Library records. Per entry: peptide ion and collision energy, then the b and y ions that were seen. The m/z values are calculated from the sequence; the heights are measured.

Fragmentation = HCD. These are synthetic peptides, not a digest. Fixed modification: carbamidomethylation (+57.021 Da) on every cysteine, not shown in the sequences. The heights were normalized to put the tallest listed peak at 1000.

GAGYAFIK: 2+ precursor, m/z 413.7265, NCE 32
129.07 = 766 (b2)
147.11 = 586 (y1)
186.09 = 126 (b3)
260.20 = 574 (y2)
407.27 = 365 (y3)
478.30 = 573 (y4)
641.37 = 197 (y5)
698.39 = 1000 (y6)

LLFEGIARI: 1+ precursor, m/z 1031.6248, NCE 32
227.18 = 46 (b2)
374.24 = 31 (b3)
503.29 = 28 (b4)
529.35 = 255 (y5)
560.31 = 79 (b5)
673.39 = 45 (b6)
900.53 = 85 (b8)
918.54 = 1000 (y8)

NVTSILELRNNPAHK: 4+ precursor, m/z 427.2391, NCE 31
147.11 = 696 (y1)
214.12 = 255 (b2)
226.63 = 43 (y4^2)
284.17 = 279 (y2)
418.73 = 172 (y7^2)
452.26 = 163 (y4)
475.27 = 384 (y8^2)
498.28 = 59 (y13^3)
513.80 = 35 (b9^2)
539.79 = 627 (y9^2)
596.33 = 1000 (y10^2)
652.88 = 426 (y11^2)
696.39 = 287 (y12^2)
711.89 = 51 (b13^2)

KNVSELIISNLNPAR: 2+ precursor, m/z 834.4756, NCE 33
175.12 = 274 (y1)
243.15 = 199 (b2)
342.21 = 302 (b3)
343.21 = 299 (y3)
429.25 = 89 (b4)
457.25 = 155 (y4)
558.29 = 179 (b5)
570.34 = 90 (y5)
671.37 = 269 (b6)
684.38 = 143 (y6)
770.43 = 60 (y14^2)
771.41 = 731 (y7)
784.46 = 241 (b7)
884.49 = 1000 (y8)
897.54 = 110 (b8)
984.57 = 19 (b9)
997.58 = 735 (y9)
1110.66 = 443 (y10)
1239.71 = 254 (y11)
1326.74 = 499 (y12)
1425.81 = 197 (y13)
1539.85 = 70 (y14)

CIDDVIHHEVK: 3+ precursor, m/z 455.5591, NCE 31
147.11 = 358 (y1)
246.18 = 320 (y2)
256.64 = 29 (y4^2)
274.12 = 118 (b2)
325.17 = 139 (y5^2)
375.22 = 57 (y3)
381.72 = 105 (y6^2)
389.15 = 41 (b3)
431.25 = 164 (y7^2)
488.76 = 252 (y8^2)
495.73 = 36 (b8^2)
504.18 = 95 (b4)
512.28 = 264 (y4)
546.28 = 1000 (y9^2)
560.25 = 73 (b9^2)
602.82 = 172 (y10^2)
649.34 = 342 (y5)
762.43 = 139 (y6)
861.49 = 40 (y7)
976.52 = 15 (y8)

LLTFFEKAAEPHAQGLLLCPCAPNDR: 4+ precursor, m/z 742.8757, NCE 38
175.12 = 422 (y1)
227.18 = 237 (b2)
251.12 = 65 (y4^2)
286.64 = 6 (y5^2)
290.15 = 37 (y2)
328.22 = 183 (b3)
366.66 = 12 (y6^2)
404.19 = 47 (y3)
415.18 = 364 (y7^2)
475.29 = 29 (b4)
495.20 = 44 (y8^2)
501.24 = 636 (y4)
572.28 = 408 (y5)
622.36 = 32 (b5)
624.34 = 8 (b11^2)
692.87 = 93 (b12^2)
728.39 = 59 (b13^2)
732.31 = 300 (y6)
751.40 = 52 (b6)
792.41 = 81 (b14^2)
820.93 = 288 (b15^2)
829.36 = 1000 (y7)
877.47 = 146 (b16^2)
879.50 = 22 (b7)
934.01 = 55 (b17^2)
950.53 = 47 (b8)
989.39 = 72 (y8)
1021.57 = 45 (b9)
1150.61 = 115 (b10)
1247.67 = 14 (b11)
1384.73 = 25 (b12)
1455.76 = 23 (b13)
1640.84 = 10 (b15)